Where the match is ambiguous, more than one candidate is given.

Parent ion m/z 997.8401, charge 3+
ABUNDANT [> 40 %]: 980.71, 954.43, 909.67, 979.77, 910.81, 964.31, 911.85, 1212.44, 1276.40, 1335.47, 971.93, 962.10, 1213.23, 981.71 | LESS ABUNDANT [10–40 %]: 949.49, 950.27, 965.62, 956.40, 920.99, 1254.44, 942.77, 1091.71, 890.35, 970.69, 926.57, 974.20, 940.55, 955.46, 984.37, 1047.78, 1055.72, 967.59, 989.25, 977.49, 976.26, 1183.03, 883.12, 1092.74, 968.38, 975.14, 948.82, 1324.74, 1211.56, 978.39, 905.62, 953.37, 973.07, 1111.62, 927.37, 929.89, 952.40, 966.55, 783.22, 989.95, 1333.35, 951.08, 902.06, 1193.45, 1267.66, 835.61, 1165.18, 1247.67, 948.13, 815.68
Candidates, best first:
1. TLLIKTVETRDGQVINETSQHHDDLE	probable, 90%
Modifications: none
Formula: C126H207N37O47
Theoretical neutral mass: 2990.4945 Da
Bond coverage: 6 of 25
Protein: Vimentin (Vim, P31000)
Protein positions: 441-466
Protein's organism: Rattus norvegicus
Fragment matches: 956.40: b17++, 964.31: y25+++, 1047.78: y18++, 1193.45: y10-NH3+, 1212.44: y21++, 1276.40: y22++, 1324.74: y11+

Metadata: Sampled organism(s): Rattus norvegicus. Sample conditions: material: neonatal rat cardiomyocytes, membrane protein fraction. The peptides result from digestion with trypsin. Mass spectrometer: Orbitrap Fusion Lumos. MS2 resolution: low (0.5 m/z tolerance).